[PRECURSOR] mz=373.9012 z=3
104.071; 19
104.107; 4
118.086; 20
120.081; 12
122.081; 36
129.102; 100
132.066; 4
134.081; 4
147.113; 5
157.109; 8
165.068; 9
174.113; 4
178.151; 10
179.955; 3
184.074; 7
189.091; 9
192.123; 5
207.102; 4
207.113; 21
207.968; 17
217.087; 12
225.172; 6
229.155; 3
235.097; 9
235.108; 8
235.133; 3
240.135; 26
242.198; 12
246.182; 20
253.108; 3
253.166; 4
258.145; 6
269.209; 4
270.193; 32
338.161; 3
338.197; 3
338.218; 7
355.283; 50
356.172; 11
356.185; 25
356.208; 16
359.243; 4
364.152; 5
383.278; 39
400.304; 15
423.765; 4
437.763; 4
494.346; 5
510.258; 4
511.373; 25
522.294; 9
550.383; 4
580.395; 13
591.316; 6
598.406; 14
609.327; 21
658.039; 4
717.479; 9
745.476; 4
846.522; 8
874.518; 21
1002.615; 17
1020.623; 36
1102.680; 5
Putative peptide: RLIKSFEKV, probability 99%
Modifications: none | Formula: C52H90N14O13 | Precursor error: +0.5 ppm | Share of listed intensity explained: 42% | From protein: MORC family CW-type zinc finger protein 4 (MORC4, Q8TE76) | Residues: 339-347 | Species: Homo sapiens | Observed mass: 1118.682 Da | Order taken from the database: R1-L2
Fragment assignments: 118.09 y1, 246.18 y2, 522.29 y4, 609.33 y5, 270.19 b2, 383.28 b3, 511.37 b4, 598.41 b5, 745.48 b6, 874.52 b7, 437.76 b7++, 1002.62 b8, 229.16 y2-NH3, 591.32 y5-H2O, 253.17 b2-NH3, 494.35 b4-NH3, 580.40 b5-H2O, 242.20 a2, 355.28 a3, 717.48 a6, 846.52 a7, 364.15 internal SFE, 120.08 imm F

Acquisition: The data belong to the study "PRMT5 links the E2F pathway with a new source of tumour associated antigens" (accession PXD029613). The sample was sourced from Homo sapiens. Experimental condition: strain: HCT116; material: colon cancer cells. Prep note: protease digestion skipped. Instrument | Orbitrap Fusion Lumos.